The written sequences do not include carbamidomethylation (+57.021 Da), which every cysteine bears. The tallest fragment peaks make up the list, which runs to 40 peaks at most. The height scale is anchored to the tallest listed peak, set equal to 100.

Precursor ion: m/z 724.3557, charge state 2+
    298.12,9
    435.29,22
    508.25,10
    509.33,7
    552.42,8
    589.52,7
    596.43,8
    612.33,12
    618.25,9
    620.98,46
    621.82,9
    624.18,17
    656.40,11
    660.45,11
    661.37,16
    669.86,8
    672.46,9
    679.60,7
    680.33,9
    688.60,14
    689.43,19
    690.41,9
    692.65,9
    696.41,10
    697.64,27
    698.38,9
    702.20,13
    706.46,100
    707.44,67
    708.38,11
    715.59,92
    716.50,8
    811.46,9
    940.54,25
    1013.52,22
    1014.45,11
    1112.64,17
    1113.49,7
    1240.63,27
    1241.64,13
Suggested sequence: AK[Label:13C(6)15N(2)]GAGDENFDHLR[Label:13C(6)15N(4)]
How sure: 99%
PTMs: a heavy SILAC label on K2 and a heavy SILAC label on R13 | Formula: C48[13C]12H92N14[15N]6O21 | Matched intensity: 40% | Bonds covered: 5 of 12 | Protein match: Probable transcriptional regulatory protein NWMN_0638 (NWMN_0638, A6QEX8) | Position in protein: 71-83 | Taxon: Staphylococcus aureus | Measured neutral mass: 1446.697 Da
Peak assignments: 435.29 y3, 811.46 y6, 940.54 y7, 1112.64 y9, 1240.63 y11, 620.98 y11++, 508.25 b6, 1013.52 b10, 715.59 precursor-H2O++, 1014.45 b10 isotope, 1113.49 y9 isotope, 1241.64 y11 isotope

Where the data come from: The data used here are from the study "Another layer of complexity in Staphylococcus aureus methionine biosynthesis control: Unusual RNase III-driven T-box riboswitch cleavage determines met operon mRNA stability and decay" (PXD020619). The sample derives from Staphylococcus aureus subsp. aureus str. Newman. Protease used: trypsin. Precursor fragmentation: CID. MS2 resolution: low (0.5 m/z tolerance).